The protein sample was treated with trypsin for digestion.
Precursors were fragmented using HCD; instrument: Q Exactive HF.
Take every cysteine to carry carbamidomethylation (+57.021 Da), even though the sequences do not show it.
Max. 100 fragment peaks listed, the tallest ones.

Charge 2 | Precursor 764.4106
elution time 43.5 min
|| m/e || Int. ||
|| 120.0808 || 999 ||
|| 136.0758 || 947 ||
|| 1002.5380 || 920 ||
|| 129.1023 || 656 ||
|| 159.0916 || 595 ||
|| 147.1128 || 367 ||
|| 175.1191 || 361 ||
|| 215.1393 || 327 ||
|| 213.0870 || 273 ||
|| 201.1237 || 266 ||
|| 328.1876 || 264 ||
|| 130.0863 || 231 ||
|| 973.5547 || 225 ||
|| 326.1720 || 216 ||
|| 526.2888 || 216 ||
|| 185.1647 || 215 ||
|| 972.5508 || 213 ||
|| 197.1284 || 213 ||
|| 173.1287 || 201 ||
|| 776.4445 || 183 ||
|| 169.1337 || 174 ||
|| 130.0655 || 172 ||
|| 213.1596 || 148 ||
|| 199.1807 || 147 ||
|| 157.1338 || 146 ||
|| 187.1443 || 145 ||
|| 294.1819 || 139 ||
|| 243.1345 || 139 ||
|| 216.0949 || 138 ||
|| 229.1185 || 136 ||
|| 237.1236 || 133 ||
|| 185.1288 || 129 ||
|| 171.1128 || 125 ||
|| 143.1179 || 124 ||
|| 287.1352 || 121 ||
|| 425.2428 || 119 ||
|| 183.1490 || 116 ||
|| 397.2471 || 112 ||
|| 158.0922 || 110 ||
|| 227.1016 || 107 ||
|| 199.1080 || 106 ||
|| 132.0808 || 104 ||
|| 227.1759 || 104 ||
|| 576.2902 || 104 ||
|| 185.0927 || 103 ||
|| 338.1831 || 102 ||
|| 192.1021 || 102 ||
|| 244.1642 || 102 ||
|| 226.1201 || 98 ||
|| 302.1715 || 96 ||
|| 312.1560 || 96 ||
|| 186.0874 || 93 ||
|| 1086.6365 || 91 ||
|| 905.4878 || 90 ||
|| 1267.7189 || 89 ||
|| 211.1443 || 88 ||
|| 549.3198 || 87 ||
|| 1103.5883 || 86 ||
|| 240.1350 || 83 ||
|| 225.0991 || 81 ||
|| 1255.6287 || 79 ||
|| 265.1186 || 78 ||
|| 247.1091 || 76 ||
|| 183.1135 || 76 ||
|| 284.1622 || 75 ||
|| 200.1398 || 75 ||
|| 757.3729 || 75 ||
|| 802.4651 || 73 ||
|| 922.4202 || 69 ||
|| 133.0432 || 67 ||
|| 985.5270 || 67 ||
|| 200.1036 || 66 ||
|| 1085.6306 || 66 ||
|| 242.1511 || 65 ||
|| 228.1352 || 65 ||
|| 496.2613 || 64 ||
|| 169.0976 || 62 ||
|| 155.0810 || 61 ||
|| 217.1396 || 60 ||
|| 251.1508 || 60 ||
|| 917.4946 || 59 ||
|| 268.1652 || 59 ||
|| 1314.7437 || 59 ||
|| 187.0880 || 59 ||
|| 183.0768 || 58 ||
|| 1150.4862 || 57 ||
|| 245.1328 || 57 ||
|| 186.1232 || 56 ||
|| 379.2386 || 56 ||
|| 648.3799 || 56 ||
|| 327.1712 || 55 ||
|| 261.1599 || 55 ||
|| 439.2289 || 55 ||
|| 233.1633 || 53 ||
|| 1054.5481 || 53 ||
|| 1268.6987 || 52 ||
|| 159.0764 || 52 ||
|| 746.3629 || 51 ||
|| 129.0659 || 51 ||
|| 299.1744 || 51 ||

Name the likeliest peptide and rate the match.
[Gln->pyro-Glu]-QLSLTPEGAVFLNR
Assignment confidence: firm, 99%

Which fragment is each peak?
imm(F) = 120.0808; y1-NH3 = 158.0922; y1 = 175.1191; a2 = 197.1284; int GAV = 228.1352; a3 = 284.1622; int SLT = 302.1715; b3 = 312.1560; a4 = 397.2471; b4 = 425.2428; b5 = 526.2888; y4 = 549.3198; y5 = 648.3799; y7 = 776.4445; y8 = 905.4878; y9 = 1002.5380; y10 = 1103.5883